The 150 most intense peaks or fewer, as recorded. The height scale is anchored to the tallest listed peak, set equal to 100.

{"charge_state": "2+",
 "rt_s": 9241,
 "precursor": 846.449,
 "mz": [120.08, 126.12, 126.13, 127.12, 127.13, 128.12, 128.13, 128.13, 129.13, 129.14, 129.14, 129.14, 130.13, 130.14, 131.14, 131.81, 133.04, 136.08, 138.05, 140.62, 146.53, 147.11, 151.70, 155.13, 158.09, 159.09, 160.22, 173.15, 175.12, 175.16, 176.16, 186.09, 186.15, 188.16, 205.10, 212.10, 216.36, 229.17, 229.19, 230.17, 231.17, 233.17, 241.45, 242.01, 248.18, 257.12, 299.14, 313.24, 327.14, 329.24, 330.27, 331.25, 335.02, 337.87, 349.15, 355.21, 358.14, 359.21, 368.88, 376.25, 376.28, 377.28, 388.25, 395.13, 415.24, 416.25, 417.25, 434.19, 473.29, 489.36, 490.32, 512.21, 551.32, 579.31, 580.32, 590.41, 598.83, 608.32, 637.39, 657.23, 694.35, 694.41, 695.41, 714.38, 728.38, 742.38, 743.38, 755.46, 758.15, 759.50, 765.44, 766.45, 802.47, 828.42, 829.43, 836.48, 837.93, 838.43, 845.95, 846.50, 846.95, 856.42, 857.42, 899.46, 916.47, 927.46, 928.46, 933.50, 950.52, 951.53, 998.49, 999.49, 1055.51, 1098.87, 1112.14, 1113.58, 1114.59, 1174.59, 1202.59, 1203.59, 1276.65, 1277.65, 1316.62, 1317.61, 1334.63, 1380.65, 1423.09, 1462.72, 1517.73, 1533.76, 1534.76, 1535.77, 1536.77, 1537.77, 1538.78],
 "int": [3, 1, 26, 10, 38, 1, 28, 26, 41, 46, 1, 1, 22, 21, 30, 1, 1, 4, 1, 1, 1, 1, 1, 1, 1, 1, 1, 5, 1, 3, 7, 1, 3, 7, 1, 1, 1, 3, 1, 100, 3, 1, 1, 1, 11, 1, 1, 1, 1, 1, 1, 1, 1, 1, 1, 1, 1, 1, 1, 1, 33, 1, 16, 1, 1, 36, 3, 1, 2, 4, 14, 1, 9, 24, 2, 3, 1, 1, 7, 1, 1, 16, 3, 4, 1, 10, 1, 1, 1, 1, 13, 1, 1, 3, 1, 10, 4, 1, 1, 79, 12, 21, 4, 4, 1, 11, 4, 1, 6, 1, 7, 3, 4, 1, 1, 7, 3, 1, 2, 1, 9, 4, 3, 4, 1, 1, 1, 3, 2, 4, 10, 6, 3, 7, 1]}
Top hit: [TMT6plex]-WYYNAAGFNK[TMT6plex]
Conf.: firm
Chemical formula: C76[13C]8H116N16[15N]2O19; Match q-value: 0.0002; Order not shown by the fragments: none
Annotated peaks:
y_1	376.28
y_2	490.32
y_3	637.39
y_4	694.41
y_5	765.44
y_6	836.48
y_7	950.52
y_8	1113.58
y_9	1276.65
b_1	416.25
b_2	579.31
b_3	742.38
b_4	856.42
b_5	927.46
b_6	998.49
b_7	1055.51
b_8	1202.59
b_9	1316.62
y_2-NH3	473.29
y_7-NH3	933.50
a_1	388.25
a_2	551.32
a_3	714.38
a_4	828.42
a_5	899.46
a_8	1174.59
precursor-NH3²⁺	837.93
internal NA-CO	158.09
internal NA	186.09
internal GF	205.10
internal NAA	257.12
internal YY-CO	299.14
internal YY	327.14
internal YNA	349.15
internal YYNA	512.21
imm. F	120.08
imm. Y	136.08
imm. W	159.09
tag ion	230.17
tag reporter	126.12
tag reporter	126.13
tag reporter	127.12
tag reporter	127.13
tag reporter	128.12
tag reporter	128.13
tag reporter	128.13
tag reporter	129.13
tag reporter	129.14
tag reporter	129.14
tag reporter	129.14
tag reporter	130.13
tag reporter	130.14
tag reporter	131.14
tag ion+i	231.17
y_1+i	377.28
b_1+i	417.25
b_2+i	580.32
y_4+i	695.41
b_3+i	743.38
y_5+i	766.45
a_4+i	829.43
precursor-NH3²⁺+i	838.43
b_4+i	857.42
b_5+i	928.46
y_7+i	951.53
b_6+i	999.49
y_8+i	1114.59
b_8+i	1203.59
y_9+i	1277.65

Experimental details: The sample under study is from Homo sapiens. The sample: material: lung tissue; clinical group: never-smoker lung adenocarcinoma without EGFR or ALK alteration; extract: tryptic peptides, high-pH reversed-phase fraction, global proteome; fraction: 24. Protein digestion was performed with trypsin. The instrument in this experiment was Q Exactive; ions were fragmented by HCD.